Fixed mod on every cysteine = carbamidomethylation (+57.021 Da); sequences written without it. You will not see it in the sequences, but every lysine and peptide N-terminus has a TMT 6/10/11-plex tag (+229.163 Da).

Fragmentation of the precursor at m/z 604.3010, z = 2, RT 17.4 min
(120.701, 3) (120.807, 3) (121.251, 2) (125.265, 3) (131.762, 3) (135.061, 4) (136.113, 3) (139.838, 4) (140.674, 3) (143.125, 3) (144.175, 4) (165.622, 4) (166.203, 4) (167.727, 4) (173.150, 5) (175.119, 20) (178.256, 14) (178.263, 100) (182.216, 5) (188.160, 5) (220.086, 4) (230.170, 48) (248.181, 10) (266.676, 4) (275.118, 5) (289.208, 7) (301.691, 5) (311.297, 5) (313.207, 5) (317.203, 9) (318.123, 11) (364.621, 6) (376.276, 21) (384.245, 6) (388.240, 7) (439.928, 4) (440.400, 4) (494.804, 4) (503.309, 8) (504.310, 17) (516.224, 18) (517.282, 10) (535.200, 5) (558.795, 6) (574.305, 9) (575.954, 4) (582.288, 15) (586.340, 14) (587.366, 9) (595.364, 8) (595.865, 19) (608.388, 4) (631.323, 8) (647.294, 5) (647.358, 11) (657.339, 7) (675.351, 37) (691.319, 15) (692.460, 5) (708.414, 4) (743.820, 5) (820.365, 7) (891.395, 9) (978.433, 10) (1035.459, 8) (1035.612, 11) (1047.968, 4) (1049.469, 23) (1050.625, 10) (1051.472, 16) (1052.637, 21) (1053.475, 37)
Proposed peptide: SAEGTPTCR, high, 99%
Mods: only the fixed ones
Chemical formula: C45[13C]4H83N14[15N]O18S
Theoretical neutral mass: 1206.5866 Da
Intensity explained: 30%
Bonds covered: 6 of 8
Neutral mass: 1206.587 Da
Residues whose order the peaks leave open: P6-C8
Peak assignments: 175.119 [y1]; 691.319 [y6]; 820.365 [y7]; 891.395 [y8]; 317.203 [b1]; 388.240 [b2]; 517.282 [b3]; 574.305 [b4]; 675.351 [b5]; 318.123 [y2-NH3]; 516.224 [y4-NH3]; 657.339 [b5-H2O]; 289.208 [a1]; 647.358 [a5]; 230.170 [intact tag]

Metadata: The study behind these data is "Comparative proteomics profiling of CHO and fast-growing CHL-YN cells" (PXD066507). Material from Cricetulus griseus was analysed. The sample: tmt channels: CHO-K1-IgG cells, CHL-YN-IgG cells, lung tissue (triplicates); fraction: 12. Proteins were digested with trypsin. Instrument: Orbitrap Fusion Lumos (fragmentation by HCD).